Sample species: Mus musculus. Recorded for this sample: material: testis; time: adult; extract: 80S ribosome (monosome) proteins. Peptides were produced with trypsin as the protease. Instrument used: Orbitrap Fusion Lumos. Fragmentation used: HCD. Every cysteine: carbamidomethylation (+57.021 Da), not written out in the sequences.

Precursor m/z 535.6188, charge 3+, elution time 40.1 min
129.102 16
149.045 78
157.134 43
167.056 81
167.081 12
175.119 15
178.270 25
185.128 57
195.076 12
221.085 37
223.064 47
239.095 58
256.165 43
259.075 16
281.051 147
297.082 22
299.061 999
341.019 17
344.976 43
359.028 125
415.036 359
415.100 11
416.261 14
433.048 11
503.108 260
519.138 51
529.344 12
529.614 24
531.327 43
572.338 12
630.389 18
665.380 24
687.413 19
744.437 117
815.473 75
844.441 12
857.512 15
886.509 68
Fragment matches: 175.119 is y1 +R | 416.261 is y3 +LQ | 529.344 is y4 +L | 630.389 is y5 +T | 744.437 is y6 +N | 857.512 is y7 +L | 572.338 is y10++ +TGK | 665.380 is y12++ +AD | 259.075 is b2-NH3 | 529.614 is precursor-H2O+++
Candidate: QM[Oxidation]ADTGKLNTLLQR
Probability: 90%
Modifications: oxidation on M2
Precursor mass error: -0.4 ppm
Intensity explained: 9%
Bonds covered: 8 of 13
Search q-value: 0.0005
Source protein: Heterogeneous nuclear ribonucleoprotein U (Hnrnpu, Q8VEK3)
Taxon: Mus musculus
Neutral mass: 1603.835 Da